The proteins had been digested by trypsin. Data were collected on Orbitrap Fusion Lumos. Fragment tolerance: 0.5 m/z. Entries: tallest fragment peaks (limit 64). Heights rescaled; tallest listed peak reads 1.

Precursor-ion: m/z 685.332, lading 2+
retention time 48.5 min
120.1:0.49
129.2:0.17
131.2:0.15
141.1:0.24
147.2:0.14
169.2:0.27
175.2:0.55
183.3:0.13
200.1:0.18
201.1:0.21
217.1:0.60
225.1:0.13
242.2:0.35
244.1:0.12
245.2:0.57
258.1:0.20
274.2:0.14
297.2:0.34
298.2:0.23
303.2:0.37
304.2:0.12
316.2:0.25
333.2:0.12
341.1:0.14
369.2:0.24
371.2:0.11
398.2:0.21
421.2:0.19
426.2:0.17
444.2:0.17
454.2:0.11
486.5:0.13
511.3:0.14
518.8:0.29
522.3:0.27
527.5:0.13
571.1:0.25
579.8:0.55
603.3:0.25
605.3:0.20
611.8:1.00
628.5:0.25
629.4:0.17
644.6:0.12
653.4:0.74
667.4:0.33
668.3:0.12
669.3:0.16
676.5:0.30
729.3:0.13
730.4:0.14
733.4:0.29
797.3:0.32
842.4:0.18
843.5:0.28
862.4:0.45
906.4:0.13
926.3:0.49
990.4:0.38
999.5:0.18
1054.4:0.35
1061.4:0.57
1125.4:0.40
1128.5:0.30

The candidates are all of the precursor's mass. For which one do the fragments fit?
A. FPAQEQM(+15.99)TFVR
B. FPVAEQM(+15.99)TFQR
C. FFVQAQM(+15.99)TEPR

A, FPAQEQM(+15.99)TFVR. The b and y ions that match come to 14 for A, 5 for B and 3 for C.

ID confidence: 0.99
Annotated peaks:
y1: 175.2
y2: 274.2
y3: 421.2
y4: 522.3
y5: 669.3
y6: 797.3
y7: 926.3
y8: 1054.4
y9: 1125.4
y10 2+: 611.8
b2: 245.2
b3: 316.2
b4: 444.2
b4-H2O: 426.2
a2: 217.1
parent-H2O 2+: 676.5